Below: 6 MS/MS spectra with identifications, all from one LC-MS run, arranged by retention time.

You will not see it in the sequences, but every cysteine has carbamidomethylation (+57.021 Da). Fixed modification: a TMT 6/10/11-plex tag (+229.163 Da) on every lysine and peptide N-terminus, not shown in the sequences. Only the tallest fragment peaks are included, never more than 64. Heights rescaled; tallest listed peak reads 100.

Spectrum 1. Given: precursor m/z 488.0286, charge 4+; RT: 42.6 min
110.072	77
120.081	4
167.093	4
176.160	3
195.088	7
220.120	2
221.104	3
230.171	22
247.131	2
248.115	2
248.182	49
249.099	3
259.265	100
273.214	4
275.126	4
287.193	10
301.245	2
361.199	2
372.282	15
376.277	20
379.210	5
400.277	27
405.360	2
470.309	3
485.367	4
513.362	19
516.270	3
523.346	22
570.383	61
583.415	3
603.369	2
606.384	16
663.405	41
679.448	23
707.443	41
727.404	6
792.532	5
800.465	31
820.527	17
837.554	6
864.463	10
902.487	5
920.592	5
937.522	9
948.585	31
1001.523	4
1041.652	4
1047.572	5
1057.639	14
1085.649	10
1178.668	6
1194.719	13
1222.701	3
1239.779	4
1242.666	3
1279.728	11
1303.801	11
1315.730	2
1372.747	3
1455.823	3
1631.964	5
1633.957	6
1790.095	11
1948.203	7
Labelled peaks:
- 376.277: y1 +K
- 523.346: y2 +F
- 727.404: y4 +GM[Oxidation]
- 864.463: y5 +H
- 1001.523: y6 +H
- 1242.666: y8 +LQ
- 287.193: b1 +G
- 400.277: b2 +I
- 513.362: b3 +L
- 570.383: b4 +G
- 707.443: b5 +H
- 820.527: b6 +L
- 948.585: b7 +Q
- 1085.649: b8 +H
- 1222.701: b9 +H
- 1279.728: b10 +G
- 606.384: y3-CH4SO
- 663.405: y4-CH4SO
- 800.465: y5-CH4SO
- 937.522: y6-CH4SO
- 1178.668: y8-CH4SO
- 1315.730: y9-CH4SO
- 1372.747: y10-CH4SO
- 372.282: a2
- 485.367: a3
- 679.448: a5
- 792.532: a6
- 920.592: a7
- 167.093: int. GH-CO
- 195.088: int. GH
- 247.131: int. HH-CO
- 275.126: int. HH
- 379.210: int. HLQ
- 516.270: int. HLQH
- 110.072: H immonium
- 120.081: F immonium
- 230.171: whole tag
ID: GILGHLQHHGM[Oxidation]FK 0.99
Molecular formula: C83[13C]8H143N23[15N]2O20S
Explained intensity: 68%
Residues whose order the peaks leave open: none

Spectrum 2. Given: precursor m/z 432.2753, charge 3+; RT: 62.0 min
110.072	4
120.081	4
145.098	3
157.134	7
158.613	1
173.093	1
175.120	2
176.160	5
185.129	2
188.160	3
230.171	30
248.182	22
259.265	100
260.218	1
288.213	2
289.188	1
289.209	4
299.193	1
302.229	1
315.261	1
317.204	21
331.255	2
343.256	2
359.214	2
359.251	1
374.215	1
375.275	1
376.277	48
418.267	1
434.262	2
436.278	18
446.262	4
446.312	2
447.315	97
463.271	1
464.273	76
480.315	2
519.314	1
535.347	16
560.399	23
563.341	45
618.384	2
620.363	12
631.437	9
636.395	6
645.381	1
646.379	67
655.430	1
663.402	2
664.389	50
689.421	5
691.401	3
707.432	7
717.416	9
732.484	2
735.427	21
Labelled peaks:
- 376.277: y1 +K
- 447.315: y2 +A
- 560.399: y3 +L
- 631.437: y4 +A
- 732.484: y5 +T
- 317.204: b1 +S
- 464.273: b2 +F
- 563.341: b3 +V
- 664.389: b4 +T
- 735.427: b5 +A
- 359.251: y1-NH3
- 446.262: b2-H2O
- 646.379: b4-H2O
- 717.416: b5-H2O
- 289.209: a1
- 436.278: a2
- 535.347: a3
- 636.395: a4
- 707.432: a5
- 145.098: int. TA-CO
- 157.134: int. AL-CO
- 173.093: int. TA
- 185.129: int. AL
- 120.081: F immonium
- 230.171: whole tag
ID: SFVTALAK 0.99
Molecular formula: C55[13C]8H105N11[15N]2O15
Explained intensity: 75%
Residues whose order the peaks leave open: none

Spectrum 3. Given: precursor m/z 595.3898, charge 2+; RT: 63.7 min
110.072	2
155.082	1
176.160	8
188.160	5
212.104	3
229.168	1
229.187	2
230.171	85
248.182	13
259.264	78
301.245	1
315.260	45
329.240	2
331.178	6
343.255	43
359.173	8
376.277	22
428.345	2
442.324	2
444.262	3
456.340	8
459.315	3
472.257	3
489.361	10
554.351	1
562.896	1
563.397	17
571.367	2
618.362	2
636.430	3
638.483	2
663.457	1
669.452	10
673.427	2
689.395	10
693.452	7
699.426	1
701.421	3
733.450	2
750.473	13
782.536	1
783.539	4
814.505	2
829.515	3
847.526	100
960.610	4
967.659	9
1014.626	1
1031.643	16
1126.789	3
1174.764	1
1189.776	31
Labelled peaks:
- 376.277: y1 +K
- 489.361: y2 +I
- 636.430: y3 +F
- 693.452: y4 +G
- 750.473: y5 +G
- 847.526: y6 +P
- 343.255: b1 +I
- 554.351: b4 +PGG
- 701.421: b5 +F
- 814.505: b6 +I
- 733.450: y5-NH3
- 315.260: a1
- 673.427: a5
- 1189.776: precursor
- 155.082: int. PG
- 212.104: int. PGG
- 359.173: int. PGGF
- 472.257: int. PGGFI
- 230.171: whole tag
ID: IPGGFIK 0.99
Molecular formula: C52[13C]8H98N10[15N]2O12
Explained intensity: 63%
Residues whose order the peaks leave open: none

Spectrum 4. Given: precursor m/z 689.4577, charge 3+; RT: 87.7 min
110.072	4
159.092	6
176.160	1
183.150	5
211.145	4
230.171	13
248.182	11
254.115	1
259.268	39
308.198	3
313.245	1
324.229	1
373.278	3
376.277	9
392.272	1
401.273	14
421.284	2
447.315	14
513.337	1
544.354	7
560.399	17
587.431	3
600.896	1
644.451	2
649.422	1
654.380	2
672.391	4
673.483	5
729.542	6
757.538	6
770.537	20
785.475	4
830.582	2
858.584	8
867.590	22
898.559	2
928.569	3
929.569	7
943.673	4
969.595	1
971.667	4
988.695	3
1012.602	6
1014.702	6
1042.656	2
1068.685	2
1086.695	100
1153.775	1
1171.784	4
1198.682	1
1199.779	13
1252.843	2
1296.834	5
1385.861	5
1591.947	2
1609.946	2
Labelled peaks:
- 376.277: y1 +K
- 447.315: y2 +A
- 560.399: y3 +I
- 673.483: y4 +I
- 770.537: y5 +P
- 867.590: y6 +P
- 587.431: b1 +K
- 644.451: b2 +G
- 757.538: b3 +I
- 858.584: b4 +T
- 971.667: b5 +L
- 1086.695: b6 +D
- 1199.779: b7 +L
- 1296.834: b8 +P
- 421.284: b4-NH3++
- 1068.685: b6-H2O
- 729.542: a3
- 943.673: a5
- 1171.784: a7
- 183.150: int. LP-CO
- 211.145: int. LP
- 308.198: int. LPP
- 324.229: int. PII
- 230.171: whole tag
ID: KGITLDLPPIIAK 0.99
Molecular formula: C89[13C]12H175N18[15N]3O23
Explained intensity: 65%
Residues whose order the peaks leave open: none

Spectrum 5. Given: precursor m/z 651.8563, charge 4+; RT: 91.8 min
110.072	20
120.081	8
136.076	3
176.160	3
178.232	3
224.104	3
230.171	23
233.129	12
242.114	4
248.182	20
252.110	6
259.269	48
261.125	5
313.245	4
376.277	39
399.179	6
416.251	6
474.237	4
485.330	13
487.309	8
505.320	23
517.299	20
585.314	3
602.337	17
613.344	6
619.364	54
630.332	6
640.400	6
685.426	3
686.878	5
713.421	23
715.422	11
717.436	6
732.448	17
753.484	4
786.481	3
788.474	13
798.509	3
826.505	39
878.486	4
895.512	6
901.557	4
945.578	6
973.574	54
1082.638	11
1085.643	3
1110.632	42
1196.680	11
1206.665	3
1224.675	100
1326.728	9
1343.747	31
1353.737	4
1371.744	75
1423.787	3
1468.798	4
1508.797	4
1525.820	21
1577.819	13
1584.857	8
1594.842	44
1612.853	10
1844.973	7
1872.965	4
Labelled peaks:
- 376.277: y1 +K
- 505.320: y2 +E
- 619.364: y3 +N
- 732.448: y4 +L
- 895.512: y5 +Y
- 416.251: b1 +W
- 517.299: b2 +T
- 713.421: b4 +PV
- 826.505: b5 +L
- 973.574: b6 +F
- 1110.632: b7 +H
- 1224.675: b8 +N
- 1371.744: b9 +F
- 1468.798: b10 +P
- 1525.820: b11 +G
- 1612.853: b12 +S
- 1872.965: b14 +PY
- 487.309: y2-H2O
- 602.337: y3-NH3
- 715.422: y4-NH3
- 878.486: y5-NH3
- 1206.665: b8-H2O
- 1353.737: b9-H2O
- 1508.797: b11-NH3
- 1594.842: b12-H2O
- 685.426: a4
- 798.509: a5
- 945.578: a6
- 1082.638: a7
- 1196.680: a8
- 1343.747: a9
- 1584.857: a12
- 1844.973: a14
- 224.104: int. PGS-H2O
- 233.129: int. PY-CO
- 242.114: int. PGS
- 252.110: int. HN
- 261.125: int. PY
- 399.179: int. FHN
- 110.072: H immonium
- 120.081: F immonium
- 136.076: Y immonium
- 230.171: whole tag
ID: WTPVLFHNFPGSPYLNEK 0.99
Molecular formula: C120[13C]8H184N26[15N]2O30
Explained intensity: 82%
Residues whose order the peaks leave open: P3-V4

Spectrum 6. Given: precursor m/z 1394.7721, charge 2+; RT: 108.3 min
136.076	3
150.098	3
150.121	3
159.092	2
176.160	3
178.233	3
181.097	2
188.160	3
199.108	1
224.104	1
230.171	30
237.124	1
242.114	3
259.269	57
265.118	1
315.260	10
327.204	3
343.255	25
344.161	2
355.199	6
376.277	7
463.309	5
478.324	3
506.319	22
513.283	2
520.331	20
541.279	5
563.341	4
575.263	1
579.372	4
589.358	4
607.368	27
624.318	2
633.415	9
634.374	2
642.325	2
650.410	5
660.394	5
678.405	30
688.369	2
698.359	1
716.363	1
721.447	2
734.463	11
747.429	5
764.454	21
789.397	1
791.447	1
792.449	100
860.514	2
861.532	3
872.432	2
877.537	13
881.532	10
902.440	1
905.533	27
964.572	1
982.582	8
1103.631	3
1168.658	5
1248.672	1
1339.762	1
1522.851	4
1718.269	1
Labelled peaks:
- 376.277: y1 +K
- 463.309: y2 +S
- 520.331: y3 +G
- 633.415: y4 +I
- 734.463: y5 +T
- 881.532: y6 +F
- 982.582: y7 +T
- 1168.658: y8 +W
- 1522.851: y12
- 343.255: b1 +L
- 506.319: b2 +Y
- 607.368: b3 +T
- 678.405: b4 +A
- 792.449: b5 +N
- 905.533: b6 +I
- 1103.631: b8 +PT
- 964.572: y7-H2O
- 589.358: b3-H2O
- 660.394: b4-H2O
- 315.260: a1
- 478.324: a2
- 579.372: a3
- 650.410: a4
- 764.454: a5
- 877.537: a6
- 181.097: int. PT-H2O
- 199.108: int. PT
- 224.104: int. PSG-H2O
- 237.124: int. YT-CO
- 242.114: int. PSG
- 265.118: int. YT
- 355.199: int. PSGL
- 541.279: int. PSGLW
- 642.325: int. PSGLWT
- 136.076: Y immonium
- 159.092: W immonium
- 230.171: whole tag
ID: LYTANIPTYPSGLWTFTIGSK 0.99
Molecular formula: C127[13C]8H204N26[15N]2O35
Explained intensity: 80%
Residues whose order the peaks leave open: P7-T8, P10-L13

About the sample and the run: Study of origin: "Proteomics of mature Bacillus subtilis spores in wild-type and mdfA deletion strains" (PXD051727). Taxonomy: Bacillus subtilis PY79. Sample details: strain: PY79; material: mature spores; extract: high pH reversed-phase peptide fraction; fraction: 8. The sample was digested using trypsin. For these measurements the instrument was Orbitrap Fusion.